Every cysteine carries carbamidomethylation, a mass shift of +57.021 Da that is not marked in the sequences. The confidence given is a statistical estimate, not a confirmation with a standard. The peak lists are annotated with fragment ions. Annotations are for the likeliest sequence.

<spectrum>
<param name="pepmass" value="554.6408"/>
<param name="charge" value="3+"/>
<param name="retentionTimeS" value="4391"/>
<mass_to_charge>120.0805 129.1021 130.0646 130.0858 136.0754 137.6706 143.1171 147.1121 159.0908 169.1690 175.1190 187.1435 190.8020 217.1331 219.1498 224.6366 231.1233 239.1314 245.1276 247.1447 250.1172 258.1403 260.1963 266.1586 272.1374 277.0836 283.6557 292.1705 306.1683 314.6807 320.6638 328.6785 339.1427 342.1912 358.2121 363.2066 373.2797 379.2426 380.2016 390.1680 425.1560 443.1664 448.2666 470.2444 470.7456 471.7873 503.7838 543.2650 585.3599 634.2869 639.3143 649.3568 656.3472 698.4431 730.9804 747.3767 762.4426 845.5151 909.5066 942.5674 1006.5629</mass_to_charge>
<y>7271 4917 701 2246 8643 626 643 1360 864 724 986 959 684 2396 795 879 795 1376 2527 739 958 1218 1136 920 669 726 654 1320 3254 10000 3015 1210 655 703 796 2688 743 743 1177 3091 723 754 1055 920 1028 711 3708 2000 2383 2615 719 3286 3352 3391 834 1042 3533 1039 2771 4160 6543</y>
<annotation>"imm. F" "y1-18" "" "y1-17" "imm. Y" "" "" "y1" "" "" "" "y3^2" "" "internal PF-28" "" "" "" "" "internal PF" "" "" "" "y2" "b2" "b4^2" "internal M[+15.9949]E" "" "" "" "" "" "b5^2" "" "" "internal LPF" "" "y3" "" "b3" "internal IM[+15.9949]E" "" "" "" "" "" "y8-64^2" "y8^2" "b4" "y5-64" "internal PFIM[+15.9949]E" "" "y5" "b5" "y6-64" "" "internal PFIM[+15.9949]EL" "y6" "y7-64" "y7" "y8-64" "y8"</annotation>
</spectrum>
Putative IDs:
1) KHNYLPFIM[+15.9949]ELLK, 99%
Chemical formula: C79H124N18O19S; Monoisotopic mass: 1660.9011 Da; Error: -0.3 ppm; Explained intensity: 66%; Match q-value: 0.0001; Protein: Ubiquitin carboxyl-terminal hydrolase isozyme L5 (Uchl5, Q9WUP7); Location: 289-301; Measured neutral mass: 1660.901 Da

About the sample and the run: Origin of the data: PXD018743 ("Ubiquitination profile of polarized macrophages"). Sample: Mus musculus. Conditions of this sample: material: macrophages; treatment: interleukin-4; extract: K-ε-GG ubiquitin remnant peptide enrichment. The protease here was trypsin. Fragmentation was carried out by HCD, with Q Exactive as the instrument.